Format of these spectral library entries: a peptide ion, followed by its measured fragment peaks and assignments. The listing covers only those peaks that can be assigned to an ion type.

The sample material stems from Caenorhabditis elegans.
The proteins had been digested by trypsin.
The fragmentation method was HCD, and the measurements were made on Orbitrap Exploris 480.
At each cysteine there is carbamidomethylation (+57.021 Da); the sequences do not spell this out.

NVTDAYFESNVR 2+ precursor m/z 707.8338
120.081 <9.4> = immonium F
136.075 <22.8> = immonium Y
175.119 <15.5> = y1
186.123 <100.0> = a2
214.118 <34.1> = b2
217.081 <4.9> = int. TD
288.118 <5.5> = int. TDA
475.260 <11.8> = y4
592.275 <4.9> = y10-H2O++
604.305 <17.6> = y5
698.838 <9.8> = precursor-H2O++
751.366 <34.3> = y6
914.439 <36.3> = y7
985.477 <29.2> = y8
1100.502 <26.7> = y9
1201.543 <70.5> = y10
Confidence: high

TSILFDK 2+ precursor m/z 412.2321
120.080 <18.7> = immonium F
129.102 <16.5> = y1-H2O
130.086 <12.1> = y1-NH3
147.112 <24.1> = y1
161.091 <70.4> = a2
173.128 <22.4> = int. SI-CO
189.086 <49.4> = b2
199.179 <7.9> = int. IL-CO
201.123 <19.2> = int. SI
227.175 <20.7> = int. IL
233.162 <8.3> = int. LF-CO
261.160 <8.1> = int. LF
262.139 <56.8> = y2
284.159 <16.9> = b3-H2O
314.209 <7.0> = int. SIL
409.207 <77.3> = y3
522.290 <100.0> = y4
635.374 <81.6> = y5
722.403 <49.1> = y6
Confidence: high

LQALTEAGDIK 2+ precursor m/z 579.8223
129.102 <79.6> = y1-H2O
130.085 <43.2> = y1-NH3
147.112 <93.9> = y1
225.121 <21.1> = b2-NH3
242.148 <61.4> = b2
260.195 <18.4> = y2
313.185 <34.7> = b3
375.222 <51.8> = y3
503.281 <14.9> = y5
733.366 <56.0> = y7
846.452 <37.1> = y8
917.490 <100.0> = y9
1028.520 <13.5> = y10-NH3
Confidence: high